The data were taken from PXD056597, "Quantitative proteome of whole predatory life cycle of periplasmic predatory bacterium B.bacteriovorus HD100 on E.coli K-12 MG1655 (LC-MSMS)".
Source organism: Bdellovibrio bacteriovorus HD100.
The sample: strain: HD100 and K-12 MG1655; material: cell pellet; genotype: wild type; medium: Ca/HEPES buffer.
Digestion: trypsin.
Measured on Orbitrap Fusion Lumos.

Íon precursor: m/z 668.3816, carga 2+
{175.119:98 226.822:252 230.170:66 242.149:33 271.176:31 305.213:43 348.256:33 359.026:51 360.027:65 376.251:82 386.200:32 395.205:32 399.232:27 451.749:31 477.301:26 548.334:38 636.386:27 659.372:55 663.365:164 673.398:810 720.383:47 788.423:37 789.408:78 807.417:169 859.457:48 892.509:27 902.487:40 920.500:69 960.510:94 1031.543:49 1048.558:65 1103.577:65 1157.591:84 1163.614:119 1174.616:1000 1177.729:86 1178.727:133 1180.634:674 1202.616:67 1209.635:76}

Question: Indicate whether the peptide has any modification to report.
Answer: Yes. To report: a TMTpro tag on the N-terminus.

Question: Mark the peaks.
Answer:
175.119,y1
242.149,LQ internal
271.176,y2-NH3
305.213,whole tag
348.256,a1
376.251,b1
386.200,y7-NH3++
399.232,y3-NH3
477.301,b2
548.334,b3
659.372,parent-H2O++
663.365,b4
673.398,y6
720.383,b5
788.423,y7
789.408,b6-H2O
807.417,b6
859.457,y8
892.509,a7
902.487,b7-H2O
920.500,b7
960.510,y9
1048.558,b8

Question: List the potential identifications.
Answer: (tmtpro)-ATADGSLQIR (99%)

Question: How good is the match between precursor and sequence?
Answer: The m/z should be 668.3812 in theory, so the error is +0.6 ppm.

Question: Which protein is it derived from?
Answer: VWFA domain-containing protein (Bd0412, Q6MQP8), residues 353 to 362.